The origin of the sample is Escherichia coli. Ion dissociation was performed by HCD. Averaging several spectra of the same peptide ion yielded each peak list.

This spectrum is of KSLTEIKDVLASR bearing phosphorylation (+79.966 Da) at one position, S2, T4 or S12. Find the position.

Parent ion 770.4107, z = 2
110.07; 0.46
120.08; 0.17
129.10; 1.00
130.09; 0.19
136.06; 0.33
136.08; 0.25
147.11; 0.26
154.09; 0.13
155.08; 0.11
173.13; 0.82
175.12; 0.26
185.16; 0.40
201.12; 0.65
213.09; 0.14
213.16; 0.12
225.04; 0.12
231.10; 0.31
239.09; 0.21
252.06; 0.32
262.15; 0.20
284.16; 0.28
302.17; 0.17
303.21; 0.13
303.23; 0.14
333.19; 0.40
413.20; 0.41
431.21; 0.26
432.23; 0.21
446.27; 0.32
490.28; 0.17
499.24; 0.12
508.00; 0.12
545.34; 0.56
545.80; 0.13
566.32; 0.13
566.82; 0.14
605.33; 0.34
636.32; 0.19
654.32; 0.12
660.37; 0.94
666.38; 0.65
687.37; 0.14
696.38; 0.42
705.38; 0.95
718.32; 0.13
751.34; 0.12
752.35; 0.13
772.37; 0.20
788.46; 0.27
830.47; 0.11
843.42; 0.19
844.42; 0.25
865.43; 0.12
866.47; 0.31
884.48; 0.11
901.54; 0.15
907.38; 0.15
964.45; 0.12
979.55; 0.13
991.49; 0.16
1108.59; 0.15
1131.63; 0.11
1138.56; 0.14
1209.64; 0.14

Judged by y10^2 at 566.32 and y10 at 1131.63, the fit is to S2 and not to T4. The ions y3 at 333.19, y5 at 545.34 and y6 at 660.37 fit S2 and not S12. KS[Phospho]LTEIKDVLASR, modified at S2.

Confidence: high, 99%
Peaks accounted for: {"y1": 175.12, "y2": 262.15, "y3": 333.19, "y4": 446.27, "y5": 545.34, "y10^2": 566.32, "y10^2 13C": 566.82, "y6": 660.37, "y7": 788.46, "y8": 901.54, "y10": 1131.63}